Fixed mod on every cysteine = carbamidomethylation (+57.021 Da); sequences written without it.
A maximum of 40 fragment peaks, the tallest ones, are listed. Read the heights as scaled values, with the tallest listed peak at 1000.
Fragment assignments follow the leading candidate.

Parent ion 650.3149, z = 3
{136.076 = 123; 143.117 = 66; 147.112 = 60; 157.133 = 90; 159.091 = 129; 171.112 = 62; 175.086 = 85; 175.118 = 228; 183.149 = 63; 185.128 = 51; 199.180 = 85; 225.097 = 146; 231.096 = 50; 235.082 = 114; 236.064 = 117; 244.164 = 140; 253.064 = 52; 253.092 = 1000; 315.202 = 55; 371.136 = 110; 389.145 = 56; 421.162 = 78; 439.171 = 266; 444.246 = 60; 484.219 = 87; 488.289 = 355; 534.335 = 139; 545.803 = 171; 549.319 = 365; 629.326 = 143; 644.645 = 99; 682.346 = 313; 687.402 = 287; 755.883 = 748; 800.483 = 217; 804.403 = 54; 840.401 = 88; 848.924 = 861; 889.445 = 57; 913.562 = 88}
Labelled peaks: {"175.118": "y1", "534.335": "y4", "488.289": "y8 2+", "545.803": "y9 2+", "682.346": "y12 2+", "755.883": "y13 2+", "848.924": "y14 2+", "253.092": "b2", "439.171": "b3", "235.082": "b2-H2O", "421.162": "b3-H2O", "225.097": "a2", "143.117": "int(LG-CO)", "171.112": "int(LG)", "159.091": "Imm-W"}
Interpretation: DHWFGTDDLGRDIFVR (fairly confident)
PTMs: none
Formula: C88H125N25O26
Share of listed intensity explained: 64%
Bond coverage: 7 of 15
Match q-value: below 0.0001
From protein: Oligopeptide ABC transporter permease (BATR1942_03360, A0ABN3ZBQ8)
Residues: 83-98
Order taken from the database: D1-H2, G5-D7, L9-D12, I13-V15

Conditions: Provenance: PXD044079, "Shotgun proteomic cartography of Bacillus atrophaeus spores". Sampled organism(s): Bacillus atrophaeus ATCC 9372. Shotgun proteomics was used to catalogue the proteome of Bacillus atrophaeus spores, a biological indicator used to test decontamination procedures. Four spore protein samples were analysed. Recorded for this sample: strain: ATCC 9372; material: spores; extract: SDS-PAGE single band, trypsin digest. Digest: trypsin. MS/MS acquired on Q Exactive HF.